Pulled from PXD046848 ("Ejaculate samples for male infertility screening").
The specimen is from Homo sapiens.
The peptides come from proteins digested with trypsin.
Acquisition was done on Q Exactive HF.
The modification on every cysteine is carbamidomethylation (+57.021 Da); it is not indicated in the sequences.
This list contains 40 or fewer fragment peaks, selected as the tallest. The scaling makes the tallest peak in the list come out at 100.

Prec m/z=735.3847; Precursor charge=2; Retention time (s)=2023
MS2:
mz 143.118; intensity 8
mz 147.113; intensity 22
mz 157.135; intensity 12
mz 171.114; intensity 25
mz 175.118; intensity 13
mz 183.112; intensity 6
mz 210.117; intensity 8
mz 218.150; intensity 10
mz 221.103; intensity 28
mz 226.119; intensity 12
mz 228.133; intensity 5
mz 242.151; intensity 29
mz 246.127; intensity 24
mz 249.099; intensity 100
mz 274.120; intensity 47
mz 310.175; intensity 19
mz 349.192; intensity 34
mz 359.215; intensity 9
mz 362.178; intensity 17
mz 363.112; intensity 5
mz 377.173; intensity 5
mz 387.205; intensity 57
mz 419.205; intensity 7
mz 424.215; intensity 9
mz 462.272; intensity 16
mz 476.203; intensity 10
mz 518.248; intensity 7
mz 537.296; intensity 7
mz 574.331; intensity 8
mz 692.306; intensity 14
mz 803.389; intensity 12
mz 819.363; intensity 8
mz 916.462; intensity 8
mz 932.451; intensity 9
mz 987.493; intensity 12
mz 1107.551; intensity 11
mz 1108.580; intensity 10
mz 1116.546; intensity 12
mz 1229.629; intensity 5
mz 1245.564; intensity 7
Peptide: (-17.03)-QHIYQRCIQLK
Assignment confidence: likely, 80%
Explained peaks: y1 +K (147.113), y8 (1108.580), b2 +(-17.03)-QH (249.099), b3 +I (362.178), a2 (221.103)